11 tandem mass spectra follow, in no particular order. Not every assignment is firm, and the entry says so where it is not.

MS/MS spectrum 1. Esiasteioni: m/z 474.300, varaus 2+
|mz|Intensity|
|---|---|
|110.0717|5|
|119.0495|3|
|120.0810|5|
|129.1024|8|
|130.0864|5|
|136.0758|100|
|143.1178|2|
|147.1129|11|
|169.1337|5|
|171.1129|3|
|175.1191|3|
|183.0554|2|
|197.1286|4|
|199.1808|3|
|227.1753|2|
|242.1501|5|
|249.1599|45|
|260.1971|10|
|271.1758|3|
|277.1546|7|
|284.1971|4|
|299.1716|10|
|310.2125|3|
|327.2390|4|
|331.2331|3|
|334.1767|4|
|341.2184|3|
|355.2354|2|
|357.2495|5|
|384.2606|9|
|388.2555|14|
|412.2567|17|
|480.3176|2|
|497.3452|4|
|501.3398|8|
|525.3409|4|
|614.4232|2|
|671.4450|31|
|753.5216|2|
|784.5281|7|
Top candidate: YLGLIGAIK
Chance of being right: 99%
Formula: C46H78N10O11 | Order taken from the database: none
Peak assignments:
  129.1024 y1-H2O+
  130.0864 y1-NH3+
  136.0758 Imm-Y
  143.1178 internal-LG-CO
  147.1129 y1+
  171.1129 internal-LG
  199.1808 internal-LI-CO
  227.1753 internal-LI
  242.1501 internal-IGA
  249.1599 a2+
  260.1971 y2+
  277.1546 b2+
  284.1971 internal-LGL
  331.2331 y3+
  334.1767 b3+
  341.2184 internal-GLIG
  355.2354 internal-LIGA
  388.2555 y4+
  501.3398 y5+
  614.4232 y6+
  671.4450 y7+
  784.5281 y8+

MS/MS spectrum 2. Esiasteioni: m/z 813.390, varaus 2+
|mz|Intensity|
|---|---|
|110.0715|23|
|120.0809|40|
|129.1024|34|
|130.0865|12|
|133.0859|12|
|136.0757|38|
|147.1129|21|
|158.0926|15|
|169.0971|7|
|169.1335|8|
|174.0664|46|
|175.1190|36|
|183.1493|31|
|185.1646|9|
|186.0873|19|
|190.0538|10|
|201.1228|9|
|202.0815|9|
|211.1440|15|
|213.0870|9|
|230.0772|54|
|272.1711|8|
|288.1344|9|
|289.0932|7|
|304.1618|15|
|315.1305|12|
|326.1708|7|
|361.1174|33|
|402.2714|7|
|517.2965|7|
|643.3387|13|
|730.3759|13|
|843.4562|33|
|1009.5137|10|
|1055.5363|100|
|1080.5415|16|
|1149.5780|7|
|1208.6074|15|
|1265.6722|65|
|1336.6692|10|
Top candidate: NDMPLPDLSPLEER
Chance of being right: 90%
Formula: C69H112N18O25S | Order taken from the database: N1-D2, P4-L5, P6-D7, P10-E12
Peak assignments:
  158.0926 y1-NH3+
  175.1190 y1+
  183.1493 internal-PL-CO
  201.1228 internal-LS
  202.0815 a2+
  211.1440 internal-PL
  213.0870 internal-PD
  230.0772 b2+
  304.1618 y2+
  326.1708 internal-LPD
  361.1174 b3+
  643.3387 y5+
  730.3759 y6+
  843.4562 y7+
  1055.5363 y9+
  1265.6722 y11+

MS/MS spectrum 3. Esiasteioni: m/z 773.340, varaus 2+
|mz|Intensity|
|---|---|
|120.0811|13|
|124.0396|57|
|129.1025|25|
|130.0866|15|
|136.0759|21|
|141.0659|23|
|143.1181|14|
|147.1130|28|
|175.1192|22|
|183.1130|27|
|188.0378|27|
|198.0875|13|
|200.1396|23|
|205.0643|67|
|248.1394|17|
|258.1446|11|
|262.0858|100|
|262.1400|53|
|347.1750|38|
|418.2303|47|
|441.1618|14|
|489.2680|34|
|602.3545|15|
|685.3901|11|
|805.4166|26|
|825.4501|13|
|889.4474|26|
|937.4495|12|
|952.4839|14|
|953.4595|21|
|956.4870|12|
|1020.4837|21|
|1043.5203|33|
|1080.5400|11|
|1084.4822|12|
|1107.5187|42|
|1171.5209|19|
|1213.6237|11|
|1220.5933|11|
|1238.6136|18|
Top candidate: GM[Oxidation]GLSMGM[Dioxidation]MLAGVDK
Chance of being right: 45%
Close rivals: GM[Oxidation]GLSMGMM[Dioxidation]LAGVDK [40%]
The site of the modification is ambiguous.
Peak assignments (best match):
  129.1025 y1-H2O+
  130.0866 y1-NH3+
  141.0659 b2-CH4SO+
  147.1130 y1+
  198.0875 b3-CH4SO+
  205.0643 b2+
  258.1446 internal-GLS
  262.0858 b3+
  262.1400 y2+
  418.2303 y4+
  489.2680 y5+
  602.3545 y6+
  1084.4822 y10+
  1171.5209 y11+

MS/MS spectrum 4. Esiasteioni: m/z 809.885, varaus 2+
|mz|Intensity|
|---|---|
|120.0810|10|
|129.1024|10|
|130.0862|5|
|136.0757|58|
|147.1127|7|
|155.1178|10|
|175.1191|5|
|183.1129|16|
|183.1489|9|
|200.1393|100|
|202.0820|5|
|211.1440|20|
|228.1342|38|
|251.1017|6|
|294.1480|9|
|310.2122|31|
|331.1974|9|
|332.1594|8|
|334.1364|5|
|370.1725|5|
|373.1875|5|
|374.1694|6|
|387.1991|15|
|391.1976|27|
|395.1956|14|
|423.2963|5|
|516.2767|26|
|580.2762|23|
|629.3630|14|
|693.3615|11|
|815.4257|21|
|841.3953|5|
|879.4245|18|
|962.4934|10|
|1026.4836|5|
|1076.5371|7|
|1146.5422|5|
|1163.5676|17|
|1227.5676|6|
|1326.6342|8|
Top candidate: NLYSNFGEIGQTM[Oxidation]K with an M+1 precursor
Chance of being right: 99%
Formula: C70H108N18O24S | Order taken from the database: N1-L2, S4-N5, G7-E8, G10-Q11
Peak assignments:
  120.0810 Imm-F
  129.1024 y1-H2O+
  130.0862 y1-NH3+
  136.0757 Imm-Y
  147.1127 y1+
  200.1393 a2+
  202.0820 internal-SN
  228.1342 b2+
  251.1017 internal-YS
  294.1480 y2+
  331.1974 y3-CH4SO+
  373.1875 b3-H2O+
  374.1694 b3-NH3+
  391.1976 b3+
  395.1956 y3+
  516.2767 y5-CH4SO+
  580.2762 y5+
  629.3630 y6-CH4SO+
  693.3615 y6+
  815.4257 y8-CH4SO+
  879.4245 y8+
  962.4934 y9-CH4SO+
  1026.4836 y9+
  1076.5371 y10-CH4SO+
  1163.5676 y11-CH4SO+
  1227.5676 y11+
  1326.6342 y12-CH4SO+

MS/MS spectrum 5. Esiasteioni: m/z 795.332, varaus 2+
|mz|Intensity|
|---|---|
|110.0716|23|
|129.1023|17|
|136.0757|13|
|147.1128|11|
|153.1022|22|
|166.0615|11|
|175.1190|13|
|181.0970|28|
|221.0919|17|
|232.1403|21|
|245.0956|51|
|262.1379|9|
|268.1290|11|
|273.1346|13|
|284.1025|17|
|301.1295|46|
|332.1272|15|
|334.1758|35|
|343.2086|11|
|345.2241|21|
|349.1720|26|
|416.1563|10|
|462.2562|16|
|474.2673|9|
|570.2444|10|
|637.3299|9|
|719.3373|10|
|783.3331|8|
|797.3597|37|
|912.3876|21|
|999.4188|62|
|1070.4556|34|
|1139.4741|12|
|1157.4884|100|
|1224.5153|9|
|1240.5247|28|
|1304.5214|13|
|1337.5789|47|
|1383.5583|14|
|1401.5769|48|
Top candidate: YHDEFNPDM[Oxidation]YNK with an M+1 precursor
Chance of being right: 50%
Peak assignments:
  110.0716 Imm-H
  129.1023 y1-H2O+
  136.0757 Imm-Y
  147.1128 y1+
  273.1346 a2+
  301.1295 b2+
  416.1563 b3+
  719.3373 y6-CH4SO+
  783.3331 y6+
  1224.5153 y10-CH4SO+

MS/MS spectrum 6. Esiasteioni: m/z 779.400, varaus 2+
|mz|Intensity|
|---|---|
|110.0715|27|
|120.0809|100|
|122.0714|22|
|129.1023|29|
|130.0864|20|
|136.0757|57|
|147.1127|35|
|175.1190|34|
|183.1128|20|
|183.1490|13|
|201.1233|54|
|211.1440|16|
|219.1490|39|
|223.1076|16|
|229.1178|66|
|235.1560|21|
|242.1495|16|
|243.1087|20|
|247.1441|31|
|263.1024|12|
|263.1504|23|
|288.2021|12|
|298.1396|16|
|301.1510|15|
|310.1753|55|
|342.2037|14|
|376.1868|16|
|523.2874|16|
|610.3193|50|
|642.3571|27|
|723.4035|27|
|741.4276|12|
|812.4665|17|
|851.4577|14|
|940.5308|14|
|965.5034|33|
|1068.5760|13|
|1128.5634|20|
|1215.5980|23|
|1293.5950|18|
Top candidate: LDLSYNQISNVYK with an M+1 precursor
Chance of being right: 99%
Formula: C70H109N17O23 | Order taken from the database: L1-D2, N10-V11
Peak assignments:
  129.1023 y1-H2O+
  130.0864 y1-NH3+
  136.0757 Imm-Y
  147.1127 y1+
  201.1233 a2+
  229.1178 b2+
  242.1495 internal-QI
  243.1087 internal-NQ
  301.1510 internal-SNV
  310.1753 y2+
  342.2037 b3+
  523.2874 y4+
  610.3193 y5+
  723.4035 y6+
  851.4577 y7+
  965.5034 y8+
  1128.5634 y9+
  1215.5980 y10+

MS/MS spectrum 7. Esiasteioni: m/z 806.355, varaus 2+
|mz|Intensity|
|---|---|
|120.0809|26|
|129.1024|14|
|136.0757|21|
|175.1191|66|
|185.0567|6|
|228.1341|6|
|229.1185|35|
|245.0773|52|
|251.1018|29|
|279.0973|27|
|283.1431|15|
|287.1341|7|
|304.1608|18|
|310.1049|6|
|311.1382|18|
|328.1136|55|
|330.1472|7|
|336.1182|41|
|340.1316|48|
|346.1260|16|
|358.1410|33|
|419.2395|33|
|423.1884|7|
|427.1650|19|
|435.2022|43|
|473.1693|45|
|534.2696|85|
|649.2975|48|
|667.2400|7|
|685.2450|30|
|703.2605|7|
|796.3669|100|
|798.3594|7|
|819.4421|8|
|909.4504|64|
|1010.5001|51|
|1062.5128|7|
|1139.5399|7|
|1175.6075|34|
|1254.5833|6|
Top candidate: C[Pyro-carbamidomethyl]TLDETLFDVMER
Chance of being right: 70%
Peak assignments:
  120.0809 Imm-F
  175.1191 y1+
  229.1185 internal-LD
  245.0773 internal-DE
  287.1341 y2-NH3+
  304.1608 y2+
  328.1136 internal-DET-H2O
  330.1472 a3+
  340.1316 b3-H2O+
  346.1260 internal-DET
  358.1410 b3+
  435.2022 y3+
  473.1693 b4+
  534.2696 y4+
  649.2975 y5+
  685.2450 b6-H2O+
  703.2605 b6+
  796.3669 y6+
  909.4504 y7+
  1010.5001 y8+
  1139.5399 y9+

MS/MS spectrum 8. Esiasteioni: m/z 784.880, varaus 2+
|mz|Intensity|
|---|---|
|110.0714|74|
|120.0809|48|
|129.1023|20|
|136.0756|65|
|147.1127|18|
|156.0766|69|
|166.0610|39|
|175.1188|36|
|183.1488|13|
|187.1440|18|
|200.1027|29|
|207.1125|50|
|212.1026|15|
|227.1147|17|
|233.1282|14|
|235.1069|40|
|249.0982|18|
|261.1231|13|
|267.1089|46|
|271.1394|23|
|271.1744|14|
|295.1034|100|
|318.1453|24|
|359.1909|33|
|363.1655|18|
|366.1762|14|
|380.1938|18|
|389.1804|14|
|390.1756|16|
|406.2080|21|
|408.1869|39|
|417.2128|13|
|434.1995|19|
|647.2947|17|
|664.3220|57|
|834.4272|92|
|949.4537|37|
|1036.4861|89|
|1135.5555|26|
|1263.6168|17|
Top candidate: AYAGAVSN[Deamidated]GIPNMFR
Chance of being right: 99%
Formula: C69H105N19O21S | Order taken from the database: A1-Y2, G9-I10, P11-F14
Peak assignments:
  120.0809 Imm-F
  136.0756 Imm-Y
  175.1188 y1+
  200.1027 internal-AGA
  207.1125 a2+
  212.1026 internal-PN
  235.1069 b2+
  363.1655 b4+
  406.2080 a5+
  434.1995 b5+
  647.2947 y5-NH3+
  664.3220 y5+
  834.4272 y7+
  949.4537 y8+
  1036.4861 y9+
  1135.5555 y10+
  1263.6168 y12+

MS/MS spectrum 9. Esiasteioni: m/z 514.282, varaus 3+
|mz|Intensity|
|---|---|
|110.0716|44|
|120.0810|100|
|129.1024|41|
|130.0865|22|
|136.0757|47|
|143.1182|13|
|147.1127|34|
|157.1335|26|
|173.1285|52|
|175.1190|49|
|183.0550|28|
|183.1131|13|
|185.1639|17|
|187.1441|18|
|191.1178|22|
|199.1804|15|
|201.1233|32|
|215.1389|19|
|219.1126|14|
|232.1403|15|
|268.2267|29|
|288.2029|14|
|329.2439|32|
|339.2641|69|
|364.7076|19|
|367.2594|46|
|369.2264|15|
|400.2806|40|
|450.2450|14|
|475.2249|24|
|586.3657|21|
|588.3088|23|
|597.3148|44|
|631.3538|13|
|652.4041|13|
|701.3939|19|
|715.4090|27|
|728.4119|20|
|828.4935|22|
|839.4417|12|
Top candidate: HAGLAFIELINEGR with an M+1 precursor
Chance of being right: 99%
Formula: C69H110N20O20 | Order taken from the database: H1-A5, I7-E8, N11-E12
Peak assignments:
  110.0716 Imm-H
  120.0810 Imm-F
  175.1190 y1+
  232.1403 y2+
  450.2450 b5+
  475.2249 y4+
  588.3088 y5+
  597.3148 b6+
  701.3939 y6+
  839.4417 b8+

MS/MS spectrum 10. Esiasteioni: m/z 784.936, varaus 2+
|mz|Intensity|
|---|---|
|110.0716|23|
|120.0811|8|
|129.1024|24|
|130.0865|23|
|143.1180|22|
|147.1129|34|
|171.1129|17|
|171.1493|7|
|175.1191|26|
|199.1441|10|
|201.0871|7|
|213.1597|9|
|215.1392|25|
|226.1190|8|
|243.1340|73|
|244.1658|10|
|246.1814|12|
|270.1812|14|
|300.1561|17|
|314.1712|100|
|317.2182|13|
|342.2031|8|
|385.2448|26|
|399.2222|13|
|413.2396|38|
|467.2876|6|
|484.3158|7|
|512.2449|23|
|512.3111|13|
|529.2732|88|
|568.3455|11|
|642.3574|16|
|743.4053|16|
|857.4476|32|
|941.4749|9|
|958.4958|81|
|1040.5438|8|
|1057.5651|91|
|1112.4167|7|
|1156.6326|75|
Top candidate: LEAVVVTNTIPQER
Chance of being right: 99%
Formula: C68H117N19O23 | Order taken from the database: L1-E2, P11-E13
Peak assignments:
  143.1180 internal-AV-CO
  171.1129 internal-AV
  171.1493 internal-VV-CO
  175.1191 y1+
  199.1441 internal-VV
  201.0871 internal-EA
  215.1392 a2+
  226.1190 internal-PQ
  243.1340 b2+
  270.1812 internal-AVV
  300.1561 internal-EAV
  314.1712 b3+
  385.2448 a4+
  399.2222 internal-EAVV
  413.2396 b4+
  484.3158 a5+
  512.2449 y4-NH3+
  512.3111 b5+
  529.2732 y4+
  642.3574 y5+
  743.4053 y6+
  857.4476 y7+
  941.4749 y8-NH3+
  958.4958 y8+
  1040.5438 y9-NH3+
  1057.5651 y9+
  1156.6326 y10+

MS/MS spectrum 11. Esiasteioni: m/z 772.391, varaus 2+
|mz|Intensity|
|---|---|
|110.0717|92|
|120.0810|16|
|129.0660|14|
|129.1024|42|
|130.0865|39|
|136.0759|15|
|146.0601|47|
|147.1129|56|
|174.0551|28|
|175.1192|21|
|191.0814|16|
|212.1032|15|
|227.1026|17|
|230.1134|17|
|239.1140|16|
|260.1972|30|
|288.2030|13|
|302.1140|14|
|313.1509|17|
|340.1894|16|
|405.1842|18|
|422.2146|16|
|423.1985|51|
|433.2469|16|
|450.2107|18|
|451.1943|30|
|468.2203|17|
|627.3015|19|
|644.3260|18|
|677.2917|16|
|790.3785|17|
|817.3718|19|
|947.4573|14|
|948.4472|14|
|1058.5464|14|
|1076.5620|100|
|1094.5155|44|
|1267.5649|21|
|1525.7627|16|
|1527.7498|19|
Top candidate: QTTHPELSAEW[Trp->Kynurenin]LK
Chance of being right: 40%
Peak assignments:
  110.0717 Imm-H
  129.1024 y1-H2O+
  130.0865 y1-NH3+
  147.1129 y1+
  212.1032 b2-H2O+
  227.1026 internal-PE
  230.1134 b2+
  239.1140 internal-TH
  260.1972 y2+
  313.1509 b3-H2O+
  340.1894 internal-PEL
  433.2469 y3-NH3+
  450.2107 b4-H2O+
  451.1943 b4-NH3+
  468.2203 b4+
  627.3015 internal-PELSAE
  677.2917 b6-NH3+
  790.3785 b7-NH3+
  947.4573 b9-H2O+
  948.4472 b9-NH3+
  1058.5464 y9-H2O+
  1076.5620 y9+
  1094.5155 b10+
  1267.5649 b11-NH3+

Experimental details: The study covers Spodoptera frugiperda and Trichoplusia ni. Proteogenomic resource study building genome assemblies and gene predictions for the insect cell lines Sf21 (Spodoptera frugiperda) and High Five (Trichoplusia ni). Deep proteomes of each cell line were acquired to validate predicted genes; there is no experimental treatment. Protease used: trypsin. These are deconvoluted peaks, so an ion of higher charge, the precursor included, can appear at its 1+ m/z.